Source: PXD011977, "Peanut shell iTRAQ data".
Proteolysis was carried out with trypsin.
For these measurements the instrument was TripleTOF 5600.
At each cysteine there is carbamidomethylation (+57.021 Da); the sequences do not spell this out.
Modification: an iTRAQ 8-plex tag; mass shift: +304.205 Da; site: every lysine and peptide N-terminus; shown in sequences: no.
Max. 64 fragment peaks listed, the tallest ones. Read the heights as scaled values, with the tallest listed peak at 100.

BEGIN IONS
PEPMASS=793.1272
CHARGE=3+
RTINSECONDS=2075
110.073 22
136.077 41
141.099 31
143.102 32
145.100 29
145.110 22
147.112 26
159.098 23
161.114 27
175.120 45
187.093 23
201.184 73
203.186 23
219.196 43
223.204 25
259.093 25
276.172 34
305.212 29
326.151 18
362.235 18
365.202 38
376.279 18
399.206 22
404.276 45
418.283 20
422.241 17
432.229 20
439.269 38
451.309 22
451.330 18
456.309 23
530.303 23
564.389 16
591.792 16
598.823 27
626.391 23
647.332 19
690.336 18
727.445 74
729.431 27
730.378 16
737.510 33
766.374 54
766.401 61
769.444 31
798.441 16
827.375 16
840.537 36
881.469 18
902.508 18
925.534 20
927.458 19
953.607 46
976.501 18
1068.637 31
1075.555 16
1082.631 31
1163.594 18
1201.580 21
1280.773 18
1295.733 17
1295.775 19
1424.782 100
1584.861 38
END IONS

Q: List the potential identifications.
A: KTEDNLDILTGLPAIR 0.99

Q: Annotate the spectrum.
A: y1+ at 175.12, intact tag at 305.21, y4-NH3+ at 439.27, y6+ at 626.39, y7+ at 727.45, b1+ at 737.51, b8++ at 769.44, y8+ at 840.54, y9+ at 953.61, y10+ at 1068.64, b4+ at 1082.63, y12+ at 1295.78, b7+ at 1424.78

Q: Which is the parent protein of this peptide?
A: Pterin-binding domain-containing protein (Ahy_B08g092343, A0A444Y3P7), residues 414 to 429 (not unique: other genes encoding it, 1).

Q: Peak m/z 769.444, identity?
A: m/z 769.444 is assigned as b8++, that is, the first 8 residues (KTEDNLDI), charge 2+.

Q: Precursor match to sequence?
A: Calculated m/z: 793.1352; error: -10.1 ppm.

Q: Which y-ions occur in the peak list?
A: y1, y6, y7, y8, y9, y10 and y12.